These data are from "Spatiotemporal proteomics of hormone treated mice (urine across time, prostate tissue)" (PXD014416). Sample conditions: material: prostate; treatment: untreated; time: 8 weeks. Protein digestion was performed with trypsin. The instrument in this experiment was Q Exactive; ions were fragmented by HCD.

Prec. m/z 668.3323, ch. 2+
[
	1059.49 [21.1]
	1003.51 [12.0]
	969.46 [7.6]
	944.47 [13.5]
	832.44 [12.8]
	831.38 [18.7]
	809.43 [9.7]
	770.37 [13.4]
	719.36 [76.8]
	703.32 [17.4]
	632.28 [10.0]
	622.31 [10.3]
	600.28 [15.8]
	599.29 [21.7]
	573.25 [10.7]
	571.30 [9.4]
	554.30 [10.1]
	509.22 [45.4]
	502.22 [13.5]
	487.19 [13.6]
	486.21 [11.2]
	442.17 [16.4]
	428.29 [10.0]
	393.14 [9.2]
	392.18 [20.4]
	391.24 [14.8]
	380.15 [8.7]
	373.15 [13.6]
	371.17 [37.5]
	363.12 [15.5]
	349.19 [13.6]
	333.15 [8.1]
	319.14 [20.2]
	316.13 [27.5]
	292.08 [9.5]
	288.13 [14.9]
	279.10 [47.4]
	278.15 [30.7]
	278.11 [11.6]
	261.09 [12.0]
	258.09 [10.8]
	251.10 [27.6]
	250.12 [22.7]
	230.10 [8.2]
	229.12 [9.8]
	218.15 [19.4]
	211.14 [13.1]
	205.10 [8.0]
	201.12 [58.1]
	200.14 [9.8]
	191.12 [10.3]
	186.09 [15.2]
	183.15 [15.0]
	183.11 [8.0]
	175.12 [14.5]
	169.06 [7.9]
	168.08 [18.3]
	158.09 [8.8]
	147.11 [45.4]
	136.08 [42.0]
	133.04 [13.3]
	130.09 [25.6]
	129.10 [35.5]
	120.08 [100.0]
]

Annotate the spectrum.
147.11 = y1, 218.15 = y2, 349.19 = y3, 509.22 = y4, 622.31 = y5, 719.36 = y6, 832.44 = y7, 1003.51 = y9, 186.09 = b2, 333.15 = b3, 129.10 = y1-H2O, 130.09 = y1-NH3, 200.14 = y2-H2O, 201.12 = y2-NH3, 168.08 = b2-H2O, 169.06 = b2-NH3, 316.13 = b3-NH3, 373.15 = b4-NH3, 486.21 = b5-H2O, 487.19 = b5-NH3, 599.29 = b6-H2O, 600.28 = b6-NH3, 809.43 = b8-H2O, 969.46 = b9-H2O, 158.09 = a2, 183.15 = internal LP-CO, 205.10 = internal GF, 211.14 = internal LP, 292.08 = internal C(+57.02)M, 319.14 = internal FGN, 363.12 = internal C(+57.02)MA, 371.17 = internal PIC(+57.02), 502.22 = internal PIC(+57.02)M, 573.25 = internal PIC(+57.02)MA, 120.08 = immonium F, 133.04 = immonium C(cam)

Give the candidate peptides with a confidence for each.
QGFGNLPIC(+57.02)MAK (very high, 99%)